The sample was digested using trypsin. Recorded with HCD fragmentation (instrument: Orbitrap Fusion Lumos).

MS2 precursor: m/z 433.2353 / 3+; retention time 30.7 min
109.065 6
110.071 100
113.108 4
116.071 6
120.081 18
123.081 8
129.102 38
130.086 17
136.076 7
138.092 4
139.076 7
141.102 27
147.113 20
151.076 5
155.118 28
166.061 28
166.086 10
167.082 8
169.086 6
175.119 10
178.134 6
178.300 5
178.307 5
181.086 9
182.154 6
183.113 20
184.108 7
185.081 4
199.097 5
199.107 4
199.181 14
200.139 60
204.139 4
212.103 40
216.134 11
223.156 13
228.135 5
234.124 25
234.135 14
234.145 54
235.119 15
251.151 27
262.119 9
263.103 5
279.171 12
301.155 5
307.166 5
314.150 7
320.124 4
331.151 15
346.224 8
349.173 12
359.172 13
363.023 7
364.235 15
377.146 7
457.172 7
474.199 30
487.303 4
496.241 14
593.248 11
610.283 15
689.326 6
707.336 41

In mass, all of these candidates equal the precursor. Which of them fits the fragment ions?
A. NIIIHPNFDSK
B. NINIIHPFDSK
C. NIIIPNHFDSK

A, i.e. NIIIHPNFDSK. Matched ions (b and y): 7 for A, 5 for B and 5 for C.

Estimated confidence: 0.99
Assignments: immonium H 110.071, immonium F 120.081, y_1-H2O 129.102, y_1-NH3 130.086, y_1 147.113, y_3-H2O++ 166.086, internal PN-CO 184.108, a_2 200.139, internal PN 212.103, y_2-H2O 216.134, internal IH-CO 223.156, b_2 228.135, internal NF-CO 234.124, y_2 234.145, internal HP 235.119, internal IH 251.151, internal NF 262.119, internal FD 263.103, y_3 349.173, internal PNF 359.172, internal IIH 364.235, internal NFD 377.146, internal PNFD 474.199, y_4 496.241, y_5 610.283, y_6-H2O 689.326, y_6 707.336